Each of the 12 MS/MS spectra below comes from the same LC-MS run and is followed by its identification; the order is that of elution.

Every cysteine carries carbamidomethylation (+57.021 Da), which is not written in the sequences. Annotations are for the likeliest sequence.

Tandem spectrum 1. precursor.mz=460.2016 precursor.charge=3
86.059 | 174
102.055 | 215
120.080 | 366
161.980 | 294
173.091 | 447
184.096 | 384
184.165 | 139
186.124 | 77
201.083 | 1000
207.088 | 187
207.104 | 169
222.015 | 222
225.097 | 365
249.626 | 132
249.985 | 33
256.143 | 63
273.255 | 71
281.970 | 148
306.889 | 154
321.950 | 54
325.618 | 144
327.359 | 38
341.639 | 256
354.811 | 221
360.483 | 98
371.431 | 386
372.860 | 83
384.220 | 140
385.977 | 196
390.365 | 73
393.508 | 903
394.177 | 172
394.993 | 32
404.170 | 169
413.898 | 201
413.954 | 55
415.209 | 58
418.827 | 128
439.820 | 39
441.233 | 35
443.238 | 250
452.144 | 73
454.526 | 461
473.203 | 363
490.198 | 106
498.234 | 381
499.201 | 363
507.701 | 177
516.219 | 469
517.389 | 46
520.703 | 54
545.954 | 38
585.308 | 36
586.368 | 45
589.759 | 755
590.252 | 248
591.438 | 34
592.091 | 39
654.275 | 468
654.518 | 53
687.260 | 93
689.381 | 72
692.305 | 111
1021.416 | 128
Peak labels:
| m/z | ion |
|---|---|
| 498.234 | y4 |
| 249.626 | y4^2+ |
| 692.305 | y6 +GH |
| 404.170 | y7^2+ +D |
| 516.219 | y9^2+ +SH |
| 589.759 | y10^2+ +F |
| 393.508 | y10^3+ |
| 654.275 | y11^2+ +E |
| 201.083 | b2 +AE |
| 687.260 | b6 |
| 507.701 | y9-17^2+ |
| 173.091 | a2 |
| 454.526 | p-17^3+ |
| 102.055 | Imm-E |
| 120.080 | Imm-F |
Possible peptides: {"AEFSHDGHDHAR": "90%"}
Elemental formula: C57H79N21O20
Error: +1.4 ppm
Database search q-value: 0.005
Source protein: A-type ATP synthase subunit I (atpI, I3R1C6)

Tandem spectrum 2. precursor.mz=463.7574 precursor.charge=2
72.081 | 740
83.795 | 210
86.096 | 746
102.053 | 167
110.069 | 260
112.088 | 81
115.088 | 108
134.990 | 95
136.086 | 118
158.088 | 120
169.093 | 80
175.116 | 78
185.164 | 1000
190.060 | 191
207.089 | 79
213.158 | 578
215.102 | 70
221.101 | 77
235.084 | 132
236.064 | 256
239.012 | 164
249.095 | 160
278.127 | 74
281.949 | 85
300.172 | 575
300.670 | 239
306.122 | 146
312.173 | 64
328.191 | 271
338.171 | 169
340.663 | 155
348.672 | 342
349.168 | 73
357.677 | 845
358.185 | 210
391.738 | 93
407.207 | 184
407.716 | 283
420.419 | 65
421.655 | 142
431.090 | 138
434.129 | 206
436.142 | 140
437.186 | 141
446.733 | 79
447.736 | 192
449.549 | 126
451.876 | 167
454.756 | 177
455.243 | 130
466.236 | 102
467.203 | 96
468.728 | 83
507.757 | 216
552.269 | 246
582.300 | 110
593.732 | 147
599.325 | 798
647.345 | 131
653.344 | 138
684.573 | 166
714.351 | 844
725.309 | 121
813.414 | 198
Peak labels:
| m/z | ion |
|---|---|
| 175.116 | y1 +R |
| 599.325 | y5 |
| 300.172 | y5^2+ |
| 714.351 | y6 +D |
| 357.677 | y6^2+ |
| 813.414 | y7 +V |
| 407.207 | y7^2+ |
| 213.158 | b2 +LV |
| 328.191 | b3 +D |
| 552.269 | b5 +HS |
| 158.088 | y1-17 |
| 582.300 | y5-17 |
| 348.672 | y6-18^2+ |
| 349.168 | y6-17^2+ |
| 647.345 | b6-18 |
| 185.164 | a2 |
| 454.756 | p-18^2+ |
| 455.243 | p-17^2+ |
| 215.102 | VD internal |
| 72.081 | Imm-V |
| 86.096 | Imm-L/I |
| 110.069 | Imm-H |
Possible peptides: {"LVDHSLSR": "90%"}
Elemental formula: C39H67N13O13
Error: +2.3 ppm
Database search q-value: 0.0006
Source protein: Copper-containing nitrite reductase (aniA, I3R6L2)

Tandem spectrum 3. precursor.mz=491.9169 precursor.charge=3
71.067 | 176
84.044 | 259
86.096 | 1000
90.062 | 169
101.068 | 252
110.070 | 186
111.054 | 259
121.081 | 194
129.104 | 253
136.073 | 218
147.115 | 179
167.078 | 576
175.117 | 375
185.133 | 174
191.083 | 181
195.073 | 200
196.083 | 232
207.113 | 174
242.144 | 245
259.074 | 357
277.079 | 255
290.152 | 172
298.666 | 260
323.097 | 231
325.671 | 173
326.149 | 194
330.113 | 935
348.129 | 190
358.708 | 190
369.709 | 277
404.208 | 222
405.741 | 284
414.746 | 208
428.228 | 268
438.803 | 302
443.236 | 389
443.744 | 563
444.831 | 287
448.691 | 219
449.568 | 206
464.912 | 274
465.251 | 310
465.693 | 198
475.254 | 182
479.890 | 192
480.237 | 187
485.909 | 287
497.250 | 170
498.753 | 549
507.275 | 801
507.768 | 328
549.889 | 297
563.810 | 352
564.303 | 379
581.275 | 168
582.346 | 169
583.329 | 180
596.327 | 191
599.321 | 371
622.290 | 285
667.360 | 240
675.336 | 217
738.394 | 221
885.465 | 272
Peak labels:
| m/z | ion |
|---|---|
| 175.117 | y1 +R |
| 497.250 | y4 +QHG |
| 596.327 | y5 +V |
| 298.666 | y5^2+ |
| 667.360 | y6 +A |
| 738.394 | y7 +A |
| 369.709 | y7^2+ |
| 885.465 | y8 +F |
| 443.236 | y8^2+ |
| 507.275 | y9^2+ +Q |
| 563.810 | y10^2+ +L |
| 599.321 | y11^2+ +A |
| 348.129 | b3 +EM(ox)A |
| 480.237 | y4-17 |
| 290.152 | y5-17^2+ |
| 325.671 | y6-17^2+ |
| 498.753 | y9-17^2+ |
| 259.074 | b2-18 |
| 330.113 | b3-18 |
| 485.909 | p-18^3+ |
| 84.044 | Imm-E-18 |
| 86.096 | Imm-L/I |
| 110.070 | Imm-H |
Possible peptides: {"EM(ox)ALQFAAVQHGR": "99%"}
Elemental formula: C63H100N20O19S
Error: +6.4 ppm
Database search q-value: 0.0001
Source protein: PacF protein (pacF, I3RB88)

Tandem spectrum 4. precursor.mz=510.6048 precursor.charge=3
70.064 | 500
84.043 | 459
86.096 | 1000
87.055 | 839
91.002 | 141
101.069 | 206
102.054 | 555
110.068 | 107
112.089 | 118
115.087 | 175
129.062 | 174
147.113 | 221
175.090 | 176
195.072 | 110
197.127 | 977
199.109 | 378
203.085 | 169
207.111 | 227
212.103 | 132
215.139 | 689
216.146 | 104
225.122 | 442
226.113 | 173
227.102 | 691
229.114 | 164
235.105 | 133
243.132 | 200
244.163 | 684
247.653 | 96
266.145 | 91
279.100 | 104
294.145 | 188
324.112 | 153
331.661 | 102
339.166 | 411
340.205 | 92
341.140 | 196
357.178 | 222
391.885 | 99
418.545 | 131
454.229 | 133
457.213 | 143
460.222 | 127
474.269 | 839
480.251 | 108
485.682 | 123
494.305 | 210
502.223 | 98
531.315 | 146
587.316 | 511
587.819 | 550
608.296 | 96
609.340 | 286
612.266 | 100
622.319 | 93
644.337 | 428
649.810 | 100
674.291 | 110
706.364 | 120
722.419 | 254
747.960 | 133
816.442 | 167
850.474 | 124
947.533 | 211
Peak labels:
| m/z | ion |
|---|---|
| 147.113 | y1 +K |
| 244.163 | y2 +P |
| 494.305 | y4 +IH |
| 247.653 | y4^2+ |
| 609.340 | y5 +D |
| 722.419 | y6 +L |
| 850.474 | y7 +Q |
| 947.533 | y8 +P |
| 474.269 | y8^2+ |
| 587.316 | y10^2+ +PE |
| 644.337 | y11^2+ +N |
| 243.132 | b2 +EI |
| 357.178 | b3 +N |
| 454.229 | b4 +P |
| 225.122 | b2-18 |
| 339.166 | b3-18 |
| 102.054 | a1 |
| 215.139 | a2 |
| 199.109 | PE-28 internal |
| 212.103 | NP internal |
| 227.102 | PE internal |
| 70.064 | Imm-P |
| 84.043 | Imm-E-18 |
| 86.096 | Imm-L/I |
| 87.055 | Imm-N |
| 101.069 | Imm-Q |
| 587.819 | y10^2+ M+1 |
Possible peptides: {"EINPEPQLDIHPK": "99%"}
Elemental formula: C68H108N18O22
Error: +2.6 ppm
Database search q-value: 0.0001
Source protein: Dimethyl sulfoxide reductase (dmsA, I3R6N6)

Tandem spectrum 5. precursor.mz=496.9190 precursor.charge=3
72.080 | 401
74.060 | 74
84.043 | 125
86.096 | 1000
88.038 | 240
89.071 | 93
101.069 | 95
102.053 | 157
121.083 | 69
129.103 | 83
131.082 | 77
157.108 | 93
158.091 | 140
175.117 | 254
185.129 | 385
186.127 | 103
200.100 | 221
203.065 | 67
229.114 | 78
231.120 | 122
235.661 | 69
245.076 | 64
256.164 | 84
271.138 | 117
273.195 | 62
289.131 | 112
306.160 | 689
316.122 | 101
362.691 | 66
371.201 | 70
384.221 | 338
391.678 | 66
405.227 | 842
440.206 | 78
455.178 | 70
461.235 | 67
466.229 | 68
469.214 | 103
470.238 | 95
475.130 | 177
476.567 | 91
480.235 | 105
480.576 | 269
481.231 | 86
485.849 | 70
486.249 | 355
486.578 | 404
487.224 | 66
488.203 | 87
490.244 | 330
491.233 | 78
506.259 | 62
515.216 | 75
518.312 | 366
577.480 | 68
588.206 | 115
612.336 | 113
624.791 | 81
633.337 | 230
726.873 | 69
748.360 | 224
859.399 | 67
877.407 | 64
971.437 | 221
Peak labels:
| m/z | ion |
|---|---|
| 175.117 | y1 +R |
| 306.160 | y2 +M |
| 405.227 | y3 +V |
| 518.312 | y4 +L |
| 633.337 | y5 +D |
| 748.360 | y6 +D |
| 877.407 | y7 +E |
| 185.129 | b2 +LA |
| 256.164 | b3 +A |
| 384.221 | b4 +Q |
| 612.336 | b6 +ID |
| 971.437 | b9 +EDD |
| 157.108 | y1-18 |
| 158.091 | y1-17 |
| 289.131 | y2-17 |
| 859.399 | y7-18 |
| 488.203 | y8-17^2+ |
| 491.233 | p-17^3+ |
| 245.076 | DE internal |
| 271.138 | AAQ internal |
| 475.130 | DEDD internal |
| 72.080 | Imm-V |
| 86.096 | Imm-L/I |
| 88.038 | Imm-D |
| 101.069 | Imm-Q |
| 102.053 | Imm-E |
Possible peptides: {"LAAQIDEDDLVMR": "99%"}
Elemental formula: C62H105N17O23S
Error: +4.1 ppm
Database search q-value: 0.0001
Source protein: NADH dehydrogenase (nuoB, I3R385)

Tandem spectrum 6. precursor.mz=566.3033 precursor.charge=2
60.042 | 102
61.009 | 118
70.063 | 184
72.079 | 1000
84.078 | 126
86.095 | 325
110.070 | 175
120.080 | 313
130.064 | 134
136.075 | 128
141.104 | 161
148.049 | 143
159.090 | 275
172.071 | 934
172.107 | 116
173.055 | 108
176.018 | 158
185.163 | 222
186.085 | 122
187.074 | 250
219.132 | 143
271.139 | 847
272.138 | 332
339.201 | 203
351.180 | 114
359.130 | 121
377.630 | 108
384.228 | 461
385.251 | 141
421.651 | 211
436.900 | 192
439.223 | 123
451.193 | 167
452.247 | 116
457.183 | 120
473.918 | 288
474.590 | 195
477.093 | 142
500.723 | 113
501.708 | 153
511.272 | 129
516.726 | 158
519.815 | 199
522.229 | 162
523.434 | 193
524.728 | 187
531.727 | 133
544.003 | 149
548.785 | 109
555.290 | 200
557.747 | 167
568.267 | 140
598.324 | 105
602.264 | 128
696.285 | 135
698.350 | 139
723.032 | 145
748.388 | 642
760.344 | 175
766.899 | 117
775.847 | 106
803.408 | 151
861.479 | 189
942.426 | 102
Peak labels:
| m/z | ion |
|---|---|
| 748.388 | y6 |
| 861.479 | y7 +I |
| 172.071 | b2 +GN |
| 271.139 | b3 +V |
| 384.228 | b4 +I |
| 70.063 | Imm-P |
| 72.079 | Imm-V |
| 86.095 | Imm-L/I |
| 120.080 | Imm-F |
Possible peptides: {"GNVIPDFIEK": "90%"}
Elemental formula: C52H82N12O16
Error: -4.5 ppm
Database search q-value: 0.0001
Source protein: NAD-dependent epimerase/dehydratase family protein (galE, I3R3T7)

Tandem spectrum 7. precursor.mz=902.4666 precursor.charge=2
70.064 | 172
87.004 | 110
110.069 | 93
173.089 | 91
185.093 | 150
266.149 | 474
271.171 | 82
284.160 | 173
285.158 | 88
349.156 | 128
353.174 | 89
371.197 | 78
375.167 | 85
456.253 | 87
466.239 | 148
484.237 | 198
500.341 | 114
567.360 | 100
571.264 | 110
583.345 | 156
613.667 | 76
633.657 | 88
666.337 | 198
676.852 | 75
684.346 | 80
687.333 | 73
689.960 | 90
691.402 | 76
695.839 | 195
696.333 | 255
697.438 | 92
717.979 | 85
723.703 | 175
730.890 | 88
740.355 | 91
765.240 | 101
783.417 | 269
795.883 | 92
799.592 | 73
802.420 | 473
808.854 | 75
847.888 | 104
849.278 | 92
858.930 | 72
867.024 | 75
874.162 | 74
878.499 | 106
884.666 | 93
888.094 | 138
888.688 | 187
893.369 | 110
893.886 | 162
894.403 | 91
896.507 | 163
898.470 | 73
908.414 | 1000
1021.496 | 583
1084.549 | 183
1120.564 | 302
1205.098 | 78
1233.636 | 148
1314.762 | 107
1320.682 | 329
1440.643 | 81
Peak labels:
| m/z | ion |
|---|---|
| 908.414 | y7 |
| 1021.496 | y8 +L |
| 1120.564 | y9 +V |
| 1233.636 | y10 +I |
| 1320.682 | y11 +S |
| 802.420 | y14^2+ +PSV |
| 484.237 | b5 |
| 571.264 | b6 +S |
| 684.346 | b7 +I |
| 783.417 | b8 +V |
| 896.507 | b9 +L |
| 666.337 | b7-18 |
| 878.499 | b9-18 |
| 173.089 | a2 |
| 185.093 | PS internal |
| 266.149 | PSV-18 internal |
| 284.160 | PSV internal |
| 583.345 | PSVSIV internal |
| 70.064 | Imm-P |
Possible peptides: {"AEPSVSIVLPTYNEER": "90%"}
Elemental formula: C79H126N20O28
Error: +7.5 ppm
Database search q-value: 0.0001
Source protein: Glycosyl transferase (HFX_1581, I3R4X7)

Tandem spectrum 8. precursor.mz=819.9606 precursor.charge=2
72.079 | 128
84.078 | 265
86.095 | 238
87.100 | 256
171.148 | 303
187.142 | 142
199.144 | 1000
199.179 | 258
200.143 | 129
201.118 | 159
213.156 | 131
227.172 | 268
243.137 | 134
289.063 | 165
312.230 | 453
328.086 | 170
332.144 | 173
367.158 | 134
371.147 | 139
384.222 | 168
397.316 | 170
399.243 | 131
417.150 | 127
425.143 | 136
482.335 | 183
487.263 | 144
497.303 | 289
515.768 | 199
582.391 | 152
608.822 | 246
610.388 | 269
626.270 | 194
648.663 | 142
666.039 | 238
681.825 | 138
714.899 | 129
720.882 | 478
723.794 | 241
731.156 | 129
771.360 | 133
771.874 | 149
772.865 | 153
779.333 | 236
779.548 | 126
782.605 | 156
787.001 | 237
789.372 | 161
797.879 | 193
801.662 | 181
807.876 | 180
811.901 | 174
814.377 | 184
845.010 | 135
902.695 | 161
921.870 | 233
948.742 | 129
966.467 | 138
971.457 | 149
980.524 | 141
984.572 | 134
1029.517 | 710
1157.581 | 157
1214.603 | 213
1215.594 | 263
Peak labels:
| m/z | ion |
|---|---|
| 1029.517 | y9 |
| 1157.581 | y11 +GA |
| 1214.603 | y12 +G |
| 720.882 | y14^2+ +LL |
| 199.144 | b2 +VV |
| 312.230 | b3 +L |
| 482.335 | b5 +LG |
| 610.388 | b7 +GA |
| 980.524 | b11 |
| 399.243 | y3-18 |
| 171.148 | a2 |
| 72.079 | Imm-V |
| 86.095 | Imm-L/I |
Possible peptides: {"VVLLGGAPASDELIER": "90%"}
Elemental formula: C72H123N19O24
Error: +4.8 ppm
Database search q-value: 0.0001

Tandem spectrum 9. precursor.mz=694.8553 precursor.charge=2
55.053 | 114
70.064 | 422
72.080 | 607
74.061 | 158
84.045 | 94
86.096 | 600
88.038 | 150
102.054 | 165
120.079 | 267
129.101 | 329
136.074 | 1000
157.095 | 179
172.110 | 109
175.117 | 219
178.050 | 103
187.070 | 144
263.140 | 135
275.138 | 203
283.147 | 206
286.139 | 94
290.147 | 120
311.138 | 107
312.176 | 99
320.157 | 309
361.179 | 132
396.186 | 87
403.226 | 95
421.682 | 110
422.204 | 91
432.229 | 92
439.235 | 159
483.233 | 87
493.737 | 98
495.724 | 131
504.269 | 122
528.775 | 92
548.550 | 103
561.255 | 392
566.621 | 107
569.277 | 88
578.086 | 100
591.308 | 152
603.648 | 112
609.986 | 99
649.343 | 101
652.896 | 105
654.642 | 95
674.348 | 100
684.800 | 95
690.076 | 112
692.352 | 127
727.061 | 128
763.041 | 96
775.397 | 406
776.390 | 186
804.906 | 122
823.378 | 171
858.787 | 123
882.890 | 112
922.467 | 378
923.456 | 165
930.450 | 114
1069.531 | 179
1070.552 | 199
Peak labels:
| m/z | ion |
|---|---|
| 175.117 | y1 +R |
| 290.147 | y2 +D |
| 361.179 | y3 +A |
| 432.229 | y4 +A |
| 561.255 | y5 +E |
| 674.348 | y6 +L |
| 775.397 | y7 +T |
| 922.467 | y8 +F |
| 1069.531 | y9 +F |
| 157.095 | b2 +GV |
| 320.157 | b3 +Y |
| 129.101 | a2 |
| 187.070 | AD internal |
| 263.140 | VY internal |
| 311.138 | YF internal |
| 72.080 | Imm-V |
| 74.061 | Imm-T |
| 84.045 | Imm-E-18 |
| 86.096 | Imm-L/I |
| 102.054 | Imm-E |
| 120.079 | Imm-F |
| 136.074 | Imm-Y |
Possible peptides: {"GVYFFTLEAADR": "90%"}
Elemental formula: C65H93N15O19
Error: +13.6 ppm
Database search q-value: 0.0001
Source protein: DUF2071 domain-containing protein (HFX_0955, I3R364)

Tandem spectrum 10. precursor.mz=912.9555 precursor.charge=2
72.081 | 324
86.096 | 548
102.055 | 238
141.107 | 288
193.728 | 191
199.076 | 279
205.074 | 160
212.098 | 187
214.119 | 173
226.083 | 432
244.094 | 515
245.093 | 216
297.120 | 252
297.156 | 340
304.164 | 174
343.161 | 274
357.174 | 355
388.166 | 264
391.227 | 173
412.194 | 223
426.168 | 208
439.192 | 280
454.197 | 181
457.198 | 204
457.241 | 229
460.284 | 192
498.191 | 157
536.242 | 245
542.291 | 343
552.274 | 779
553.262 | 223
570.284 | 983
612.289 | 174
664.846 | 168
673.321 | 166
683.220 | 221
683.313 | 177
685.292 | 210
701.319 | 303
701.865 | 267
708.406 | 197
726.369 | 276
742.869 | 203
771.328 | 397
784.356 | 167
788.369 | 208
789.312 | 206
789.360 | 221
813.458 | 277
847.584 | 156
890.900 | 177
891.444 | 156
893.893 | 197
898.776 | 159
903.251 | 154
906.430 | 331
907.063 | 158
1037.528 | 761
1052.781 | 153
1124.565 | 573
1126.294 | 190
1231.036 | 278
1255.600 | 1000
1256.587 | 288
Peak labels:
| m/z | ion |
|---|---|
| 460.284 | y4 |
| 708.406 | y6 +TF |
| 1037.528 | y9 +PTM |
| 1124.565 | y10 +S |
| 1255.600 | y11 +M |
| 244.094 | b2 +EN |
| 343.161 | b3 +V |
| 457.198 | b4 +N |
| 570.284 | b5 +L |
| 701.319 | b6 +M |
| 788.369 | b7 +S |
| 226.083 | b2-18 |
| 439.192 | b4-18 |
| 552.274 | b5-18 |
| 553.262 | b5-17 |
| 683.313 | b6-18 |
| 771.328 | b7-17 |
| 102.055 | a1 |
| 542.291 | a5 |
| 72.081 | Imm-V |
| 86.096 | Imm-L/I |
Possible peptides: {"ENVNLMSPTMTFSVVR": "99%"}
Elemental formula: C78H129N21O25S2
Error: +3.0 ppm
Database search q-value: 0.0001

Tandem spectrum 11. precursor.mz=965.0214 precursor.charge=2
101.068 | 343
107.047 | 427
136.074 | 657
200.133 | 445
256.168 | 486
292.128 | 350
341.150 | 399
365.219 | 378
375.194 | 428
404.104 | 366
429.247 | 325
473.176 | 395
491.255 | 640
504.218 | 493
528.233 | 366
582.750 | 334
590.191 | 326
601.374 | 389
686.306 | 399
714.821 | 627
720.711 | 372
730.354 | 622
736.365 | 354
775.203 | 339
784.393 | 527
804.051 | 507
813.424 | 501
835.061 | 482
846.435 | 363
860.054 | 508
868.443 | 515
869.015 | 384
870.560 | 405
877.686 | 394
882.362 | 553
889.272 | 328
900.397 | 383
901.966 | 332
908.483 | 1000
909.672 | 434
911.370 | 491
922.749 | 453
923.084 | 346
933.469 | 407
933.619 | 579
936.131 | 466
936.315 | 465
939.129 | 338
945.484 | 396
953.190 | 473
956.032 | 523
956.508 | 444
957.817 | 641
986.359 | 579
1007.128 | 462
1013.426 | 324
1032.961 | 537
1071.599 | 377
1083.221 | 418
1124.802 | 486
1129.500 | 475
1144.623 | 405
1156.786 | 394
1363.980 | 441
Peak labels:
| m/z | ion |
|---|---|
| 375.194 | y3 +EAR |
| 601.374 | y5 +IL |
| 1071.599 | y9 |
| 908.483 | y16^2+ |
| 429.247 | b4 |
| 956.032 | p-18^2+ |
| 956.508 | p-17^2+ |
Possible peptides: {"LPAFTEQAVEEIILEAR": "90%"}
Elemental formula: C87H141N21O28
Error: +1.4 ppm
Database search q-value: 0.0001
Source protein: Archaeal Lon protease (lonB, I3R2K5)

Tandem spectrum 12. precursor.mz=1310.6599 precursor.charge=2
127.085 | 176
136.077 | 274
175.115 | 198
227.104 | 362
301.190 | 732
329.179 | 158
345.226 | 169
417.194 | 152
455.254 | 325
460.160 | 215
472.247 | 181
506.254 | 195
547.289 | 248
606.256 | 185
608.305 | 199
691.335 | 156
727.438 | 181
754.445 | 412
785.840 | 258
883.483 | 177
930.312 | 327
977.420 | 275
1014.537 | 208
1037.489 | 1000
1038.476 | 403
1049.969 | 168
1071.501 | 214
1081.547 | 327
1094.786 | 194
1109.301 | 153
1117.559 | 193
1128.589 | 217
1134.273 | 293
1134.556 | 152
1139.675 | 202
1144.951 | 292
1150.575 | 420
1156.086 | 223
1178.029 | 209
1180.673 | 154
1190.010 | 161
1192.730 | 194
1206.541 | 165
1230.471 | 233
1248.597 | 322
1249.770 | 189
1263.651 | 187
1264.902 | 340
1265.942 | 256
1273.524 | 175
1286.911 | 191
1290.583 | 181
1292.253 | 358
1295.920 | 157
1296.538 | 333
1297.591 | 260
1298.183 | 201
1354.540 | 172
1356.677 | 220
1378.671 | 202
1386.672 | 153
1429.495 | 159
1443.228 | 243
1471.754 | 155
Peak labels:
| m/z | ion |
|---|---|
| 345.226 | y3 +VAR |
| 547.289 | y5 +SD |
| 1037.489 | y9 |
| 1150.575 | y10 +L |
| 1263.651 | y11 +I |
| 1378.671 | y12 +D |
| 455.254 | b5 |
| 754.445 | b8 +TVV |
| 883.483 | b9 +E |
| 1014.537 | b10 +M |
| 136.077 | Imm-Y |
Possible peptides: {"LGANVTVVEMLDDILPTYESDVAR": "90%"}
Elemental formula: C114H186N28O40S
Error: -1.9 ppm
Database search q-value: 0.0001
Source protein: Dihydrolipoyl dehydrogenase (pdhD, I3R8Q9)

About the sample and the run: The sample comes from Haloferax mediterranei ATCC 33500. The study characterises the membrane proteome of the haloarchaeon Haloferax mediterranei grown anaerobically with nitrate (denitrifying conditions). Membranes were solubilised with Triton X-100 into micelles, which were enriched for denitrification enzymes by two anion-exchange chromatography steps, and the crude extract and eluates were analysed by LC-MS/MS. Membrane pellet solubilised with Triton X-100, enriched by DEAE-Sepharose then Q-Sepharose; TCA precipitation, reduction, alkylation, trypsin in-solution digestion, C18 desalting; Agilent 1290 LC with AdvanceBio peptide mapping column, 6550 QTOF, positive ESI, Auto MS/MS top 20. The sample: strain: R-4 (ATCC 33500); material: membrane fraction (detergent micelles); genotype: wild type; treatment: anaerobic with 50 mM nitrate (denitrifying); time: 6 days anaerobic incubation; medium: 20% salt water with 0.5% yeast extract; extract: Triton X-100 solubilised membrane proteins; method: reversed-phase peptide LC, positive ESI QTOF, Auto MS/MS. Digested with trypsin. These are CID spectra.